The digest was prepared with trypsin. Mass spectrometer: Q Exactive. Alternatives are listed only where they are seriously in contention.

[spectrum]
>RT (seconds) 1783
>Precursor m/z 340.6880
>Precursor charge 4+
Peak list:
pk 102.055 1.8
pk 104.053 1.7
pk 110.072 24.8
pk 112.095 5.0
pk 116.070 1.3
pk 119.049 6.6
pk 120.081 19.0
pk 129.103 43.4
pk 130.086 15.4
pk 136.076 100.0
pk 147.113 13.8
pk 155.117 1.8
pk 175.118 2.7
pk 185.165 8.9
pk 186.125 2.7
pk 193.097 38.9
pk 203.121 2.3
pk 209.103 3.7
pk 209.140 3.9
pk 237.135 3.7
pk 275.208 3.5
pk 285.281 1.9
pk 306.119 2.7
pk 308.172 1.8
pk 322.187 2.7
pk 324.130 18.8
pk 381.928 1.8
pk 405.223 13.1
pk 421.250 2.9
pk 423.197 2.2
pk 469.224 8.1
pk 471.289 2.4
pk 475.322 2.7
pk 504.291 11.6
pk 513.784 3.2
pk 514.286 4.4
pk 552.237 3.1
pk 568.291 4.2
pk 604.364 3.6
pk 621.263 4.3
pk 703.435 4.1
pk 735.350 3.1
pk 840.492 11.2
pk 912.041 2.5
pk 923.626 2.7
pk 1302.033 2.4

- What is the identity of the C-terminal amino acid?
  K (lysine).

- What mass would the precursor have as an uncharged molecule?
  By the relation M = (m/z − 1.00728) × 4, M is 1358.723 Da.

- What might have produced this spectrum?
  1) GYIDAHVESIKK (0.99)

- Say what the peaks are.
  136.076 imm Y | 129.103 y1-18 | 193.097 a2 | 110.072 imm H | 324.130 internal-DAH | 130.086 y1-17 | 147.113 y1 | 840.492 y7 | 703.435 y6 | 209.140 internal-HV-28 | 237.135 internal-HV | 209.103 internal-AH | 604.364 y5 | 275.208 y2 | 513.784 y9^2+ | 475.322 y4 | 423.197 internal-DAHV | 308.172 internal-AHV | 102.055 imm E